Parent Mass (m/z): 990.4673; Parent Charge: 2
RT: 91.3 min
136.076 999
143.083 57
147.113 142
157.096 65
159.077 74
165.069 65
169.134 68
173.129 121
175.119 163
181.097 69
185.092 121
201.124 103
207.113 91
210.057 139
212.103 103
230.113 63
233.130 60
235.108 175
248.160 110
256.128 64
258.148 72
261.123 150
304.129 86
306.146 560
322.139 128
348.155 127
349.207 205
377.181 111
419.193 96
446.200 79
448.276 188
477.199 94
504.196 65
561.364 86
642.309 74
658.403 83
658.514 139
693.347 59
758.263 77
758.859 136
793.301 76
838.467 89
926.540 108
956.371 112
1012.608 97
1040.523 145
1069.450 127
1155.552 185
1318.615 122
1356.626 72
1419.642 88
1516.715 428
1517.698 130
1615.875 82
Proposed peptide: AAYASPTYDSDNYIVTTK (99%)
Formula: C88H130N20O32
Monoisotopic mass: 1978.9160 Da
Precursor error: +2.0 ppm
Intensity explained: 66%
Backbone bonds with an ion: 13 of 17
Taxon: Caenorhabditis elegans
Peptide ends: one end was not made by the enzyme
Identified fragments: 147.113 y1 +K, 248.160 y2 +T, 349.207 y3 +T, 448.276 y4 +V, 561.364 y5 +I, 838.467 y7 +NY, 1040.523 y9 +SD, 1155.552 y10 +D, 1318.615 y11 +Y, 1516.715 y13 +PT, 758.859 y13++, 143.083 b2 +AA, 306.146 b3 +Y, 377.181 b4 +A, 446.200 b5-H2O, 157.096 int SP-CO, 159.077 int AS, 173.129 int VT-CO, 185.092 int SP, 201.124 int VT, 207.113 int AY-CO, 235.108 int AY, 256.128 int ASP, 304.129 int YAS-H2O, 322.139 int YAS, 419.193 int YASP, 477.199 int PTYD, 136.076 Y immonium

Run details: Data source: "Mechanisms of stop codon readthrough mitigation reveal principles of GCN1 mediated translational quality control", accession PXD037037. Organisms in this study: Caenorhabditis elegans and Homo sapiens. Protein cleavage by trypsin. Fragment spectra were generated by HCD and measured on Q Exactive HF.